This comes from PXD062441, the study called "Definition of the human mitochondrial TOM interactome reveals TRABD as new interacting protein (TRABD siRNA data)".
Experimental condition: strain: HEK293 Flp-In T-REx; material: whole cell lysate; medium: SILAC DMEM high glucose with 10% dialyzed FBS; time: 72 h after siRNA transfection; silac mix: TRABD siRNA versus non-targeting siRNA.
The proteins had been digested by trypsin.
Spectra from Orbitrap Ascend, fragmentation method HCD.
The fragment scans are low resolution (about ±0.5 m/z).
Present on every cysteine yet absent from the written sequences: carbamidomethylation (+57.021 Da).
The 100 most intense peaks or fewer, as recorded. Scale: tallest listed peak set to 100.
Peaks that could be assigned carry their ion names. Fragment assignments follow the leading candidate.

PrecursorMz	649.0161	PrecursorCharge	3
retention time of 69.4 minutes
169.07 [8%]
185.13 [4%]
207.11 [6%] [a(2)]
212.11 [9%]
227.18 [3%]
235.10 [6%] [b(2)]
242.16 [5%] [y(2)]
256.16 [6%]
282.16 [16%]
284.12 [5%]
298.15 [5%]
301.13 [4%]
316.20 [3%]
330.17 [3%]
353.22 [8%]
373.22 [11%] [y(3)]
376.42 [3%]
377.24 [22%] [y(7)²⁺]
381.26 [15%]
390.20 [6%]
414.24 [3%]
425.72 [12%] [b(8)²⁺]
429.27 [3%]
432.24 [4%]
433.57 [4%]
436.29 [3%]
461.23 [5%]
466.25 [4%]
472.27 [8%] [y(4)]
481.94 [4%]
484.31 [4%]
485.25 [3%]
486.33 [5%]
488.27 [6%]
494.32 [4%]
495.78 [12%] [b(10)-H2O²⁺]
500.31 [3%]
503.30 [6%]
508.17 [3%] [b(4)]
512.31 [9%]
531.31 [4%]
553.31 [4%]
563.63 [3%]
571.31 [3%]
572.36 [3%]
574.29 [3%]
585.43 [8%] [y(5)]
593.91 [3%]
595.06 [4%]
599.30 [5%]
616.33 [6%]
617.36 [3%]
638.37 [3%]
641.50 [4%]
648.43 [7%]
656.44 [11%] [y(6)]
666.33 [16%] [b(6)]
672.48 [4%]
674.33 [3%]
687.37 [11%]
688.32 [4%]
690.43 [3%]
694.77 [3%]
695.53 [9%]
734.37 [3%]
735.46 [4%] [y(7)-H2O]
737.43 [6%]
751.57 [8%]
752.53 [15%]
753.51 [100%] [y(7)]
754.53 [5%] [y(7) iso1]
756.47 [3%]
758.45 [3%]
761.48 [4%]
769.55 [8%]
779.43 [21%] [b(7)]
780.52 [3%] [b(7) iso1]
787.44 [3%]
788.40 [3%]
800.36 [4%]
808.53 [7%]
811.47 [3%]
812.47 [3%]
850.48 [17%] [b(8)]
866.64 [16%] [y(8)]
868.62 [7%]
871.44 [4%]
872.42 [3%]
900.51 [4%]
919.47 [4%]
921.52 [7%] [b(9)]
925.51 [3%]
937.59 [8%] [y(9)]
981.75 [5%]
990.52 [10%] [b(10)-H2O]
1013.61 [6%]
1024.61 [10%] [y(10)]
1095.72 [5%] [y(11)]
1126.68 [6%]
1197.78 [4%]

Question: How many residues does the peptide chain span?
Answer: It has 19 residues.

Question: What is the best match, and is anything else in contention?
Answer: YAICSALAASALPALVMSK[Label:13C(6)15N(2)]
Match confidence: 99%

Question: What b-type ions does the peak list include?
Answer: b2, b4, b6, b7, b8 and b9.

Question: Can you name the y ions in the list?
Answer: y2, y3, y4, y5, y6, y7, y8, y9, y10 and y11.